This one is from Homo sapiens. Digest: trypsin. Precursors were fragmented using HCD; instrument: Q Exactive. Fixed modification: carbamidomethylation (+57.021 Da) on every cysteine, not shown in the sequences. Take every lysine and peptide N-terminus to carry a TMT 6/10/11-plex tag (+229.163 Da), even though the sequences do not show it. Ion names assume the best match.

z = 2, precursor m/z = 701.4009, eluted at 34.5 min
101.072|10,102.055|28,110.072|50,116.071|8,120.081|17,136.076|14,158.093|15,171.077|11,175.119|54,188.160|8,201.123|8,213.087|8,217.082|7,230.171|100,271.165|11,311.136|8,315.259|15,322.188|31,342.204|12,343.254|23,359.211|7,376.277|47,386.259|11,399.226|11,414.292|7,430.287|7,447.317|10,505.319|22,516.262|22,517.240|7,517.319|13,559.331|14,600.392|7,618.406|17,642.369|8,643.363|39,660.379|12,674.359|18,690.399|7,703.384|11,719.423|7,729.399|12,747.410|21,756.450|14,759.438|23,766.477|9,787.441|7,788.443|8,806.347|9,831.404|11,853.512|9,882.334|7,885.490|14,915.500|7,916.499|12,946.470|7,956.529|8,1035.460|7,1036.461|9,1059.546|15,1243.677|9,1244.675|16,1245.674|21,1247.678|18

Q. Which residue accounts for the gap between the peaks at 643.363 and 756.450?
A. The separation is 113.087, consistent with leucine or isoleucine (L/I) at residue mass 113.084.

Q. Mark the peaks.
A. y1 +R = 175.119, y7 = 759.438, y10 +AND = 1059.546, b1 +L = 343.254, b2 +A = 414.292, b4 +ND = 643.363, b5 +I = 756.450, b6 +E = 885.490, b7 +A = 956.529, y1-17 = 158.093, a1 = 315.259, immonium E = 102.055, cleaved tag = 230.171

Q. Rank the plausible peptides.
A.
1. LANDIEATAVR	confident

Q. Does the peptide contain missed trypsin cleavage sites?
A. No missed sites.

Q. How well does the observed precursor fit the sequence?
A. Since the calculated m/z is 701.3986, the error works out to +3.3 ppm.

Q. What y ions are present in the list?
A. y1, y7 and y10.